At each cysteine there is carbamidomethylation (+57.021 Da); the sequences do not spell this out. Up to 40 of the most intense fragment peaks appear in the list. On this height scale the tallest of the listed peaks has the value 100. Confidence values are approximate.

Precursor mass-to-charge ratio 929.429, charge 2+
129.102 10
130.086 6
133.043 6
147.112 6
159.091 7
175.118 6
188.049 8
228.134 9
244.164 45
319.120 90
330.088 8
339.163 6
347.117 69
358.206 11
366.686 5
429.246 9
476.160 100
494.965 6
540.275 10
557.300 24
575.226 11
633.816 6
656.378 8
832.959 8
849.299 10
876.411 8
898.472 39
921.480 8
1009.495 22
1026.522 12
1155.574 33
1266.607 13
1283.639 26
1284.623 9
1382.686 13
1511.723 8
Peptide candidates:
- CWEVQEQGGQVQANPK 99%
Molecular formula: C78H120N24O27S
Source protein: Uncharacterized protein (PTTT1_LOCUS1198, A0A8J9RXQ5)
Species: Phaeodactylum tricornutum
Observed mass: 1856.843 Da
Annotation: y1-H2O = 129.102, y1-NH3 = 130.086, a1 = 133.043, y1 = 147.112, W immonium = 159.091, internal VQ = 228.134, y2 = 244.164, a2 = 319.120, b2 = 347.117, y3 = 358.206, y4 = 429.246, b3 = 476.160, y5-NH3 = 540.275, y5 = 557.300, b4 = 575.226, y12-NH3++ = 633.816, y6 = 656.378, y9 = 898.472, y10-NH3 = 1009.495, y10 = 1026.522, y11 = 1155.574, y12-NH3 = 1266.607, y12 = 1283.639, y13 = 1382.686, y14 = 1511.723

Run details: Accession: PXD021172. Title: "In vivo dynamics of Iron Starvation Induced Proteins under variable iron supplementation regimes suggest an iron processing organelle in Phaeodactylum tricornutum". Sample species: Phaeodactylum tricornutum. The study follows the in vivo localisation of fluorescently tagged iron starvation induced proteins in the diatom Phaeodactylum tricornutum under different iron sources and iron status. A global proteomic analysis compared iron-deficient cells with iron-deficient cells exposed to the siderophore-analogue gallium-desferrichrome (Ga(III)-DFCH) to identify cellular responses to siderophores. Sample details: material: cells. Peptides were produced with trypsin as the protease. For these measurements the instrument was Q Exactive Plus.